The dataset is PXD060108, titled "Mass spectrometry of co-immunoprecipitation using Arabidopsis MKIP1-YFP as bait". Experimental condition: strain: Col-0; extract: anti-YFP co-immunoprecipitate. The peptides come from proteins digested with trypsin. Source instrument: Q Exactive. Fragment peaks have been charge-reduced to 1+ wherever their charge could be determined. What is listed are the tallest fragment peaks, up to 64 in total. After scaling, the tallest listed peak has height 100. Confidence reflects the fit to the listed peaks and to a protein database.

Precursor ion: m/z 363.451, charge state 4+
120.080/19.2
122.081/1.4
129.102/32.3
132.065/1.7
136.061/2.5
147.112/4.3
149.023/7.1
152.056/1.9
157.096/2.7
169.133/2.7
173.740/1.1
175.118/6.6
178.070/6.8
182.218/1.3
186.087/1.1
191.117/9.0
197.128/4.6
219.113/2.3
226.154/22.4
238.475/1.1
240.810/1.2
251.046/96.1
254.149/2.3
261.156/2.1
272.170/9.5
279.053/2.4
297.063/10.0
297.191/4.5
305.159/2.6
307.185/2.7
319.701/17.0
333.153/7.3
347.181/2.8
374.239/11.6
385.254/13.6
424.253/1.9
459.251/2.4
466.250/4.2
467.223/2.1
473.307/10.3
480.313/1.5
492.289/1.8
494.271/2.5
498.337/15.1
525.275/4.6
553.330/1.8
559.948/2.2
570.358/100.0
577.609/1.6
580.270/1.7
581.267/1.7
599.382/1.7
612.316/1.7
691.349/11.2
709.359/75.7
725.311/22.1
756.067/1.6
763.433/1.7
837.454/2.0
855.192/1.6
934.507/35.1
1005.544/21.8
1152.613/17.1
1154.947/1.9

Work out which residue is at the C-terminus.
K = lysine.

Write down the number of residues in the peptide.
Length: 15 residues.

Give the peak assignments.
y1 +K at 147.112 | y3++ +PH at 191.117 | y5 +SG at 525.275 | y7 +PS at 709.359 | y8 +K at 837.454 | y9 +P at 934.507 | y10 +A at 1005.544 | y11 +F at 1152.613 | y1-H2O at 129.102 | y7-H2O at 691.349 | y10-H2O++ at 494.271 | int GGA at 186.087 | int APK at 297.191 | int GGAF at 333.153 | imm. F at 120.080

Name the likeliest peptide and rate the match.
1) LGGAFAPKPSSGPHK (0.99)

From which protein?
Small ribosomal subunit protein eS4z (RPS4A, Q93VH9), residues 23 to 37 (not unique: other genes encoding it, 9).

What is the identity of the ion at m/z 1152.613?
At m/z 1152.613 the ion is y11, which denotes the last 11 residues (FAPKPSSGPHK), charge 1+.

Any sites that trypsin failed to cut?
None were missed.